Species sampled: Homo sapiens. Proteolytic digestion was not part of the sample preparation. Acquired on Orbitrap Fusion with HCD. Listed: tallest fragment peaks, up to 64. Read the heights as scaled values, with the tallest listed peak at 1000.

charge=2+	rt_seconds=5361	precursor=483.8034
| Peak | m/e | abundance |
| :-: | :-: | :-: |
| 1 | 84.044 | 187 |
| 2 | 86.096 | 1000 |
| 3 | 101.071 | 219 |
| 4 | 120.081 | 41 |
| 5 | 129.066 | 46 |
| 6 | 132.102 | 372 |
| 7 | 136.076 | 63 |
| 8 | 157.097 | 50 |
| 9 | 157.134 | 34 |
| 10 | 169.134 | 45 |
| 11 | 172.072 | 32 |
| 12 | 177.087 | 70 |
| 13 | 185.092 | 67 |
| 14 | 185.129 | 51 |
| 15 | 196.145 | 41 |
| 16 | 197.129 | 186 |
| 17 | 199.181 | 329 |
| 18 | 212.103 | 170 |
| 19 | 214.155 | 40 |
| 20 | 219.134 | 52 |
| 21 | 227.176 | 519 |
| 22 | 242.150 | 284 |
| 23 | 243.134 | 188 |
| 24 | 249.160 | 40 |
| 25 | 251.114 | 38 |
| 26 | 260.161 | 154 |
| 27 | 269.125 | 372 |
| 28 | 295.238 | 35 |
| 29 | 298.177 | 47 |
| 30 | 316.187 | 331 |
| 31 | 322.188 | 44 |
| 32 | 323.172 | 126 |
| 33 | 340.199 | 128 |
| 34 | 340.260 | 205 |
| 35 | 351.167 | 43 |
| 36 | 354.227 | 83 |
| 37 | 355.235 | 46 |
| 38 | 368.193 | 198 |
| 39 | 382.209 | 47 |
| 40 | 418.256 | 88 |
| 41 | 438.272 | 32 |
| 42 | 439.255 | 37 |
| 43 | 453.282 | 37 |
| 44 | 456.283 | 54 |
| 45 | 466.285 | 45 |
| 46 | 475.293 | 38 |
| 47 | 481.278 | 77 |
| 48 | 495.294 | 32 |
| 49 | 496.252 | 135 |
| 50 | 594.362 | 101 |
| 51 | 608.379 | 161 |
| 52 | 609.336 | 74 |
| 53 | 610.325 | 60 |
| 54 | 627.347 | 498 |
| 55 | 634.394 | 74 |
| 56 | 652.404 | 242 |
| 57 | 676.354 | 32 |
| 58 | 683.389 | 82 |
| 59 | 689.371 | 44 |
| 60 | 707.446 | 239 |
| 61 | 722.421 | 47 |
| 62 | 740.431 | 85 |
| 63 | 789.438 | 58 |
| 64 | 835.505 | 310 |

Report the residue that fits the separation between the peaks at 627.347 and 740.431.
The difference is 113.084, which corresponds to leucine or isoleucine (L/I), residue mass 113.084.

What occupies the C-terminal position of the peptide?
That is leucine or isoleucine (L/I).

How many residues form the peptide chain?
Residue count: 9.

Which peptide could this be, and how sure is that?
ILIPNGVQI
Match probability: 99%
Runners-up: none in contention

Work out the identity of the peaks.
{"immonium Q-NH3": 84.044, "immonium L/I": 86.096, "immonium Q": 101.071, "y1": 132.102, "int. GV": 157.097, "int. NG": 172.072, "a2": 199.181, "int. PN": 212.103, "b2": 227.176, "y2-H2O": 242.150, "y2-NH3": 243.134, "y2": 260.161, "int. PNG": 269.125, "b3": 340.260, "int. PNGV": 368.193, "int. IPNG": 382.209, "int. LIPN": 438.272, "prec-NH3++": 475.293, "int. PNGVQ": 496.252, "b6": 608.379, "y6-NH3": 610.325, "y6": 627.347, "b7": 707.446, "y7": 740.431, "b8": 835.505}

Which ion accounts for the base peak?
What appears at m/z 86.096 is immonium L/I, namely the immonium ion of leucine or isoleucine.

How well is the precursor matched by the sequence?
Compared with the calculated m/z (483.8028), the error amounts to +1.3 ppm.

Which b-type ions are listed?
b2, b3, b6, b7 and b8.

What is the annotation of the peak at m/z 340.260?
m/z 340.260 is due to b3, that is, the first 3 residues (ILI), charge 1+.